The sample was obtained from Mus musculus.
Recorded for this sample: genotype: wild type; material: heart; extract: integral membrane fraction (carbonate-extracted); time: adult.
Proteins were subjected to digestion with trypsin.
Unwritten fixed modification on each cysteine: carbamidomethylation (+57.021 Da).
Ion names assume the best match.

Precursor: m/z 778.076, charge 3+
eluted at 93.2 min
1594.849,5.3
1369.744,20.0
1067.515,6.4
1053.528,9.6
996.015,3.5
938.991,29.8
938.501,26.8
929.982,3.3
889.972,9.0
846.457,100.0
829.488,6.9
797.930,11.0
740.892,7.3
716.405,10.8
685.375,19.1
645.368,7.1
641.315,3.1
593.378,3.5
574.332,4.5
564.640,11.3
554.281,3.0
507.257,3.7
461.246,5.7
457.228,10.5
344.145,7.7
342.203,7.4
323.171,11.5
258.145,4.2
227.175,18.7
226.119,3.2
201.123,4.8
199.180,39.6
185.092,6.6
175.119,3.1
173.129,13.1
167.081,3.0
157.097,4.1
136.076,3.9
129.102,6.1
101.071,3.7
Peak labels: y1 175.12, y5 461.25, y6 574.33, y7 645.37, y8 716.41, y9 829.49, y14 1369.74, y14(2+) 685.38, y16 1594.85, y16(2+) 797.93, y17(2+) 846.46, y18(2+) 889.97, y19(2+) 938.50, y20(2+) 996.02, y21(2+) 1053.53, b2 227.18, b3 342.20, b4 457.23, b5 554.28, b6 641.32, y15-17(2+) 740.89, y19-17(2+) 929.98, a2 199.18, int PS-28 157.10, int PS-18 167.08, int PS 185.09, int PQ 226.12, int EK 258.15, int PPQ 323.17, int LDD 344.15, int PSPPQ 507.26, immonium Q 101.07
Best candidate: ILDDPSPPQPGEEKLAALTAGGR (confidence 0.99)
Formula: C101H166N28O35 | Theoretical neutral mass: 2331.2070 Da | Share of listed intensity explained: 83% | Bond coverage: 13 of 22 | Measured neutral mass: 2331.206 Da | Stretches of unproven order: P8-Q9, P10-K14, T19-G22